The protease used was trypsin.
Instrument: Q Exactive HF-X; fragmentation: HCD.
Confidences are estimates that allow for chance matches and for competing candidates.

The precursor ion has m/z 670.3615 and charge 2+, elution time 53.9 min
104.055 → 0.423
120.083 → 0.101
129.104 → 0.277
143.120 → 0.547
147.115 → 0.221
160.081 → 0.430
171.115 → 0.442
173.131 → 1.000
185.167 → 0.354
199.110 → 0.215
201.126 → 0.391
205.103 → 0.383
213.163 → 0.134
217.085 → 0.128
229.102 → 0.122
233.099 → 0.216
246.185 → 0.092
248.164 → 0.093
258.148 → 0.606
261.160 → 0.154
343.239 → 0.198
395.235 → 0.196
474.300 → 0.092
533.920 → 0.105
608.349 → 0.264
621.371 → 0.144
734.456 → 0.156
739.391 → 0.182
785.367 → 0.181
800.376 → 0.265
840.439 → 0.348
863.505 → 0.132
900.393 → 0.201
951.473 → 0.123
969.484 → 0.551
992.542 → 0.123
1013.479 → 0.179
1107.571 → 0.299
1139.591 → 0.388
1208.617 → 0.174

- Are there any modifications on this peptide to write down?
  Negative.

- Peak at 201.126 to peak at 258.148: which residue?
  Gap: 57.022 | Match: glycine (G) | Residue mass: 57.021

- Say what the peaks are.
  [(147.115, "y1 +K"), (248.164, "y2 +T"), (395.235, "y3 +F"), (608.349, "y6 +GGV"), (739.391, "y7 +M"), (840.439, "y8 +T"), (969.484, "y9 +E"), (1139.591, "y11 +GI"), (201.126, "b2 +SL"), (258.148, "b3 +G"), (129.104, "y1-H2O"), (951.473, "y9-H2O"), (173.131, "a2"), (143.120, "LG-CO internal"), (171.115, "LG internal"), (205.103, "TM-CO internal"), (233.099, "TM internal"), (104.055, "Imm-M"), (120.083, "Imm-F")]

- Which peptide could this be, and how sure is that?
  1. SLGIETMGGVFTK - confident

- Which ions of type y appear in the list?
  y1, y2, y3, y6, y7, y8, y9 and y11.

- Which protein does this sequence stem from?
  Chaperone protein DnaK (dnaK, A0AB35FWL2, Leuconostoc gelidum), residues 369 to 381 (not unique: other genes encoding it, 3).

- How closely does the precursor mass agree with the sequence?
  We calculate m/z 670.3499, so the error is +17.2 ppm.

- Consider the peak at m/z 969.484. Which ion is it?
  The peak at m/z 969.484 comes from y9, that is, the last 9 residues (ETMGGVFTK), charge 1+.